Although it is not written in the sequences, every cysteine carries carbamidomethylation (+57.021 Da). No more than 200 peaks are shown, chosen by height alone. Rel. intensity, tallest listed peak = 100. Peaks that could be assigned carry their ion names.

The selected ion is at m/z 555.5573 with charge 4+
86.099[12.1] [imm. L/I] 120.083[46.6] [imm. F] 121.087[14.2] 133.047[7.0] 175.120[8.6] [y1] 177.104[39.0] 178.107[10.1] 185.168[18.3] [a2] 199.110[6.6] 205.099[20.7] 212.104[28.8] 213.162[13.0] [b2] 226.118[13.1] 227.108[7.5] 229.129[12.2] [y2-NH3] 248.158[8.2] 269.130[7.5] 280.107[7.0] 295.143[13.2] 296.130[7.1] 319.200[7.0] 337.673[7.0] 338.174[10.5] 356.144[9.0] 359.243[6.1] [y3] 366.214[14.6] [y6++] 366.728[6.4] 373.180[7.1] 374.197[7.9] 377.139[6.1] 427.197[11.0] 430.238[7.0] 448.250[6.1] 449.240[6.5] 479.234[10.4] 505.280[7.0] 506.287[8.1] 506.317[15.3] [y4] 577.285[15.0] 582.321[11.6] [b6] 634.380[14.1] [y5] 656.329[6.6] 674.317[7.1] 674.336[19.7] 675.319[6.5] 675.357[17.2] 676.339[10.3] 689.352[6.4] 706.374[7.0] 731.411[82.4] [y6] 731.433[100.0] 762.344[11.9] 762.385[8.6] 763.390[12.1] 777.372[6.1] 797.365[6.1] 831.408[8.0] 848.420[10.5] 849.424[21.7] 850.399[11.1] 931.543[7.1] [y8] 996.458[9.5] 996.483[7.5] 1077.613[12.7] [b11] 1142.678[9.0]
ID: LVGTPNPSTPLPNTVPQFIAR
Probability: 90%
Mods: none
Molecular formula: C101H163N27O29
Calculated mass: 2218.2110 Da
Precursor error: -4.9 ppm
Backbone bonds with an ion: 9 of 20
Protein match: RNA-binding protein with multiple splicing (RBPMS, Q93062)
Protein's organism: Homo sapiens
Precursor neutral mass: 2218.200 Da
Stretches of unproven order: L1-V2, G3-N6, P7-L11, P12-N13, T14-V15, I19-A20

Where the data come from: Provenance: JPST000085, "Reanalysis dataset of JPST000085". The sample material stems from Homo sapiens. Deep single-shot proteome profiling of a human induced pluripotent stem cell line using a two-meter monolithic silica C18 capillary column without prefractionation. There are no experimental groups; runs appear to be repeated analyses of three samples. The sample: strain: 585A1 induced pluripotent stem cell line; material: cells. Proteins were proteolysed with trypsin. Source instrument: TripleTOF 5600.